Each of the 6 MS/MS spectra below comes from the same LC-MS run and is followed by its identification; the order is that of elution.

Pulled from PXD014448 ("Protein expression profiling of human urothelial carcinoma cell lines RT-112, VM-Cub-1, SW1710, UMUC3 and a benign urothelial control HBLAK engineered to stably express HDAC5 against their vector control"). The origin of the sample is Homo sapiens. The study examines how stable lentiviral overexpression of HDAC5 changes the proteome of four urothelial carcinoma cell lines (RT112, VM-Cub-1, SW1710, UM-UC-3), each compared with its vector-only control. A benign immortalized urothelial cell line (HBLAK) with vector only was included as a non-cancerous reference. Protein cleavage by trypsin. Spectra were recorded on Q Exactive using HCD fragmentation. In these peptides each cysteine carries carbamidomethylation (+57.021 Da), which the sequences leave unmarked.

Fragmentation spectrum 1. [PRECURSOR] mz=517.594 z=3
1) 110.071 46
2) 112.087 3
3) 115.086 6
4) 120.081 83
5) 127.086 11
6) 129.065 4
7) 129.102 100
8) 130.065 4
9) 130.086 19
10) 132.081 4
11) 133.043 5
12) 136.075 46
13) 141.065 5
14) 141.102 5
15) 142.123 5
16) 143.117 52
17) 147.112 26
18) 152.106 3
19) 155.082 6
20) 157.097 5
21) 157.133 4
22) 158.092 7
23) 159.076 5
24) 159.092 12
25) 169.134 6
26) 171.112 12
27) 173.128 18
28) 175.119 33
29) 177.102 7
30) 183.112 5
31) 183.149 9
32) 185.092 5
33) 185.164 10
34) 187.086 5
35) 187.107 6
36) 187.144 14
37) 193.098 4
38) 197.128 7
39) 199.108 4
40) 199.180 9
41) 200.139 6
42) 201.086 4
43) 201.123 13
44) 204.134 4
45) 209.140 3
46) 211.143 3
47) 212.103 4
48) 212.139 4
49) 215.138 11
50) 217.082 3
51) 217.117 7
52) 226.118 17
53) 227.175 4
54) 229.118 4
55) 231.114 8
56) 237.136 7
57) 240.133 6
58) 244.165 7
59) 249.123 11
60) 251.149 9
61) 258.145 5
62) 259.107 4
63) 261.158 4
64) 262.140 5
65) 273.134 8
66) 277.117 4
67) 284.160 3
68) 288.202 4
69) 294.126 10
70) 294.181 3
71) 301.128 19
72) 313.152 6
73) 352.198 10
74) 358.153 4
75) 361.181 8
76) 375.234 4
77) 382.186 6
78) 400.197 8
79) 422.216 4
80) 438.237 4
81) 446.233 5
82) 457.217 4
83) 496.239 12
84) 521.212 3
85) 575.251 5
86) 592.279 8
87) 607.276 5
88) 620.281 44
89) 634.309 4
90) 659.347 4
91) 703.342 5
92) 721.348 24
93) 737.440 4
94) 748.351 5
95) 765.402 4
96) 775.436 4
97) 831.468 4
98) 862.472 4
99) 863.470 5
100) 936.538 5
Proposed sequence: HYVYGPLPQSFDK - 0.99
Observed mass: 1549.760 Da | Order taken from the database: H1-Y2, Y4-G5, P6-L7, P8-Q9, S10-F11
Matched peaks: H immonium = 110.07 | F immonium = 120.08 | y1-H2O = 129.10 | y1-NH3 = 130.09 | Y immonium = 136.08 | y1 = 147.11 | y2 = 262.14 | a2 = 273.13 | b2 = 301.13 | int. PQS = 313.15 | y6++ = 361.18 | b3-H2O = 382.19 | b3 = 400.20 | y4 = 496.24 | y5-NH3 = 607.28 | b5 = 620.28 | y6-H2O = 703.34 | y6 = 721.35

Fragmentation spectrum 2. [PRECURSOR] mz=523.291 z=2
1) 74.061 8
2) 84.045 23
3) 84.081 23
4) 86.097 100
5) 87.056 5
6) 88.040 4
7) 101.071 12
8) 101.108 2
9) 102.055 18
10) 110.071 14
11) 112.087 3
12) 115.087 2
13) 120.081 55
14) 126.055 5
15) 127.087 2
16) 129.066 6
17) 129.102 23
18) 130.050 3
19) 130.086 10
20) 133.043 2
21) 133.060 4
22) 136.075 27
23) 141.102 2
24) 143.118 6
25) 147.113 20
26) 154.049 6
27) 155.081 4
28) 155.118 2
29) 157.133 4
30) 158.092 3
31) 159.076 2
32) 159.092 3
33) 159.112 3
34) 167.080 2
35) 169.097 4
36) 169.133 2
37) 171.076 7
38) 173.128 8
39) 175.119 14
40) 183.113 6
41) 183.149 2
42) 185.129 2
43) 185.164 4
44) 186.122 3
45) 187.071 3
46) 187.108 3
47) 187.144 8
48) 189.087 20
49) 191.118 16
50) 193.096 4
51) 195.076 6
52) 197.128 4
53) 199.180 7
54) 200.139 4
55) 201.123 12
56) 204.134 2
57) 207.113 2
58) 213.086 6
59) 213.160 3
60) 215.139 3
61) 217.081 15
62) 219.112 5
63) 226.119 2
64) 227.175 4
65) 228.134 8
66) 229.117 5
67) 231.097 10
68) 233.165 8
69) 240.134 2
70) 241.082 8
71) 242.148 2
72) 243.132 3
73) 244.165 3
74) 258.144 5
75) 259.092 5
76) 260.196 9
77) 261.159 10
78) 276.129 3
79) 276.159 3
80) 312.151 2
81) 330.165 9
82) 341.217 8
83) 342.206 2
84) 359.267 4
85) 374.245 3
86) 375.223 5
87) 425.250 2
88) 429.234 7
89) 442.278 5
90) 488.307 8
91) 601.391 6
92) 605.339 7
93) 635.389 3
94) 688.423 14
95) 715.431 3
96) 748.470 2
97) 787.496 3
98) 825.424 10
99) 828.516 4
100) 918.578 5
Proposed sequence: EEVSIEVLK - 0.99
Observed mass: 1044.567 Da | Order taken from the database: none
Matched peaks: E-H2O immonium = 84.05 | K-NH3 immonium = 84.08 | L/I immonium = 86.10 | K immonium = 101.11 | a1 = 102.06 | y1-H2O = 129.10 | y1-NH3 = 130.09 | y1 = 147.11 | a2 = 231.10 | b2-H2O = 241.08 | b2 = 259.09 | y2 = 260.20 | a3 = 330.17 | y3 = 359.27 | int. EVSI = 429.23 | y4 = 488.31 | y5 = 601.39 | y6 = 688.42 | y7 = 787.50

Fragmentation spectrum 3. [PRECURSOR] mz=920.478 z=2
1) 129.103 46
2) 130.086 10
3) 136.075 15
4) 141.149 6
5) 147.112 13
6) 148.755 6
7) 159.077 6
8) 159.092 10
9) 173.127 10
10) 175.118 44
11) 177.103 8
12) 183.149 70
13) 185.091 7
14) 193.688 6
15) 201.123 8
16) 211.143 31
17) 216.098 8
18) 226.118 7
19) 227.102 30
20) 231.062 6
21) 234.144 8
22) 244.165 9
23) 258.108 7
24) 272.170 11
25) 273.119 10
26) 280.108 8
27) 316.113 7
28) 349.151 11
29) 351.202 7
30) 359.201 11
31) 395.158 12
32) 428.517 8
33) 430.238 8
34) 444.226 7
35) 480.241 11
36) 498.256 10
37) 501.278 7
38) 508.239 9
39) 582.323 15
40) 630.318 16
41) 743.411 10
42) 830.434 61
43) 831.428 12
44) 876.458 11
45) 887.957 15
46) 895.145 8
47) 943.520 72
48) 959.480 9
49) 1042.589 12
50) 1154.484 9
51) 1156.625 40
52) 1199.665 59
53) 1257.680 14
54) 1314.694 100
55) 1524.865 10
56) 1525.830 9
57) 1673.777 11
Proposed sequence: EGEPIGTNVISIEAASPR - 0.99
Observed mass: 1838.941 Da | Order taken from the database: E1-E3, P4-I5
Matched peaks: a2 = 159.08 | int. IS-CO = 173.13 | y1 = 175.12 | int. PI-CO = 183.15 | int. SP = 185.09 | int. IS = 201.12 | int. PI = 211.14 | int. TN = 216.10 | int. EP = 227.10 | y2 = 272.17 | int. GTN = 273.12 | b3 = 316.11 | y3 = 359.20 | b4-H2O = 395.16 | y4 = 430.24 | y5 = 501.28 | b5-H2O = 508.24 | int. PIGTNV = 582.32 | y6 = 630.32 | y7 = 743.41 | y8 = 830.43 | y9 = 943.52 | y10 = 1042.59 | y11 = 1156.63 | y12 = 1257.68 | y13 = 1314.69

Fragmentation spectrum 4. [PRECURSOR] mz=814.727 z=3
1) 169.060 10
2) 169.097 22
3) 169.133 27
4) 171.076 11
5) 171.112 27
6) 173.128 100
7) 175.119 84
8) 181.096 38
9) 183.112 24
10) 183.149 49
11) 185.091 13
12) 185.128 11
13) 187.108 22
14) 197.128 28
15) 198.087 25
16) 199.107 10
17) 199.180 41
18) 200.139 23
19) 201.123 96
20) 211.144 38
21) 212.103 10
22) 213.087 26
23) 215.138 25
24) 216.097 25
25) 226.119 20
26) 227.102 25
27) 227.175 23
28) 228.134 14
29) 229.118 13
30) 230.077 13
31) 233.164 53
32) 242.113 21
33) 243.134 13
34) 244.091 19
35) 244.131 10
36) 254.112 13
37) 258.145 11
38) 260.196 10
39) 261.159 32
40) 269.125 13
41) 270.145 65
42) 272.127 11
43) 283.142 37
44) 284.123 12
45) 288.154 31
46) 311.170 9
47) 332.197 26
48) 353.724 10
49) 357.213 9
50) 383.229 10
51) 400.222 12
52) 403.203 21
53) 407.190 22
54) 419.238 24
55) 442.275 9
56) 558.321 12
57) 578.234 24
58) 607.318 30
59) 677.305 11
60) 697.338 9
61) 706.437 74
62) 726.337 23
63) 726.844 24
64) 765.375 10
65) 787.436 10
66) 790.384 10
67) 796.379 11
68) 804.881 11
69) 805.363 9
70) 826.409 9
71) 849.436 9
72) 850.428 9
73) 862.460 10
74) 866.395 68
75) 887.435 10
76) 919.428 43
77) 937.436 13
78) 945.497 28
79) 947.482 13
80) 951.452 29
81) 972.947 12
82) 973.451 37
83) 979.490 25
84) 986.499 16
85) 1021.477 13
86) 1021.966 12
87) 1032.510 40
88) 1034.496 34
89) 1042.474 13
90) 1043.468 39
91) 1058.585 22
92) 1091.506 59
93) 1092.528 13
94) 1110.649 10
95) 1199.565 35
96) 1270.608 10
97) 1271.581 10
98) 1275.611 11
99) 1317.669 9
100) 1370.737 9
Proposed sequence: TVSLPPPDLGTGTDGPAGSDTSPFR - 0.90
Observed mass: 2441.159 Da | Order taken from the database: T1-V2, P6-D14, G18-D20, T21-S22, P23-F24
Matched peaks: a2 = 173.13 | y1 = 175.12 | b2-H2O = 183.11 | int. GTG-H2O = 198.09 | b2 = 201.12 | int. GTG = 216.10 | int. GPA = 226.12 | b3-H2O = 270.15 | b3 = 288.15 | b4-H2O = 383.23 | int. PPPD = 407.19 | y3 = 419.24 | y5 = 607.32 | y8 = 866.40 | y9-H2O = 919.43 | y9 = 937.44 | y20++ = 972.95 | y21++ = 1021.48 | y10 = 1034.50 | y11 = 1091.51

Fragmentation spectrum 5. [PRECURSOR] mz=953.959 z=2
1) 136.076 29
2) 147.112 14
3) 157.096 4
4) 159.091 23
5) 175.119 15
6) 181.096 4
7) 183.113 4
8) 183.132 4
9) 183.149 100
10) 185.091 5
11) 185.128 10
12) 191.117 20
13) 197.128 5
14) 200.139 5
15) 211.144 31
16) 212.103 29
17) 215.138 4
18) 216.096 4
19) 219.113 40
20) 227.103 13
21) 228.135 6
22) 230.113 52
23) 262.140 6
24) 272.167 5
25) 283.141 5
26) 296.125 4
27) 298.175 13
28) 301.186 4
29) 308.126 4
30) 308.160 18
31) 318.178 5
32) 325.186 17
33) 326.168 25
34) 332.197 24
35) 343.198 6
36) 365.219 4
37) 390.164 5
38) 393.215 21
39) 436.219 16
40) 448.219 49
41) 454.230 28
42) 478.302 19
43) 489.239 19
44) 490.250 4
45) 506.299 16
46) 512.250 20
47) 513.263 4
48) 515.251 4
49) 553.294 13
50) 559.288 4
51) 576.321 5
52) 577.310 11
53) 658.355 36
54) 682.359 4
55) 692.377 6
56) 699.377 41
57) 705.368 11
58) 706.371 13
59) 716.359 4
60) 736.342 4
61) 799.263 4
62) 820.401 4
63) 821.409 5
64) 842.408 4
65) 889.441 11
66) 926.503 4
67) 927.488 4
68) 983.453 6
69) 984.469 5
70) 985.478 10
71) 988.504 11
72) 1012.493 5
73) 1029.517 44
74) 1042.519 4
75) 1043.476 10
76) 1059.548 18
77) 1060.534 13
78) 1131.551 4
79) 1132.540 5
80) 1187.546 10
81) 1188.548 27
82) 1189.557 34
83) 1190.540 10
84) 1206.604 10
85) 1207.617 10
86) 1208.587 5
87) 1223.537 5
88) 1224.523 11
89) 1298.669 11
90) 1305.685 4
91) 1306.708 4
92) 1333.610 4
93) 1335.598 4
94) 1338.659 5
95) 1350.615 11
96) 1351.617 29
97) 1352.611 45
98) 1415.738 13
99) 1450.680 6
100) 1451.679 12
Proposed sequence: QTLATPAMGDIQVGMMDK - 0.90
Observed mass: 1905.903 Da | Order taken from the database: Q1-T2, A4-A7, M8-M16
Matched peaks: y1 = 147.11 | b2-H2O = 212.10 | b2 = 230.11 | y2 = 262.14 | b3-H2O = 325.19 | b3-NH3 = 326.17 | b3 = 343.20 | y11 = 1224.52

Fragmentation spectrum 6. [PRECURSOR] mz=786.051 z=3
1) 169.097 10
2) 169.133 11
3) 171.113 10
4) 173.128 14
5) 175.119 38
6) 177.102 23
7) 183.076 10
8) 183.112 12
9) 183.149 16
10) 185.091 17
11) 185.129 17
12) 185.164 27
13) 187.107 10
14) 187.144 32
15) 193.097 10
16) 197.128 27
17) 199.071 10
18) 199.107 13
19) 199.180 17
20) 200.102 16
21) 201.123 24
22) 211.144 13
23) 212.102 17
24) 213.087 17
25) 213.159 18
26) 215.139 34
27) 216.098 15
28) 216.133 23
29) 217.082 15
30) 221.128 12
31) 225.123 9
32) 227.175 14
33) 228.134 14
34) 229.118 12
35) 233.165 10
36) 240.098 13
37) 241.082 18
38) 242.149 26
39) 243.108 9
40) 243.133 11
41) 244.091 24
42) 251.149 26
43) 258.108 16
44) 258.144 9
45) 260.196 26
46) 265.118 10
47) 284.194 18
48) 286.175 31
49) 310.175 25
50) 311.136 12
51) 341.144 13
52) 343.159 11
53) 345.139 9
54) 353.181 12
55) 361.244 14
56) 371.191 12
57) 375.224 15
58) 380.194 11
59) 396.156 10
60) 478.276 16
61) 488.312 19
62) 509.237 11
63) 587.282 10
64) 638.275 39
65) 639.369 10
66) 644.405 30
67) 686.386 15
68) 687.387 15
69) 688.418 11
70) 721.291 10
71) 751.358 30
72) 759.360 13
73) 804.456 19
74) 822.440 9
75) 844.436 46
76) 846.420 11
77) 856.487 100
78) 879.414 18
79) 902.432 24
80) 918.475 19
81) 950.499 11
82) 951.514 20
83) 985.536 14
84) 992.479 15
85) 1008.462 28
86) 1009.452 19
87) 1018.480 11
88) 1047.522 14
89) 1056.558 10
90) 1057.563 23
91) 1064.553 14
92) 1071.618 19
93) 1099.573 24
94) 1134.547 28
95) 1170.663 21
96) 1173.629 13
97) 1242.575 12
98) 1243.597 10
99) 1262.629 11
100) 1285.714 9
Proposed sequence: WGGQEYSVTTLSEDDTVLDLK - 0.90
Observed mass: 2355.131 Da | Order taken from the database: W1-Y6, S7-T9, T10-L11, T16-V17, L20-K21
Matched peaks: y2 = 260.20 | y3 = 375.22 | y4 = 488.31 | y6 = 688.42 | b6 = 721.29 | y8 = 918.48 | b9 = 1008.46 | y9 = 1047.52 | y10 = 1134.55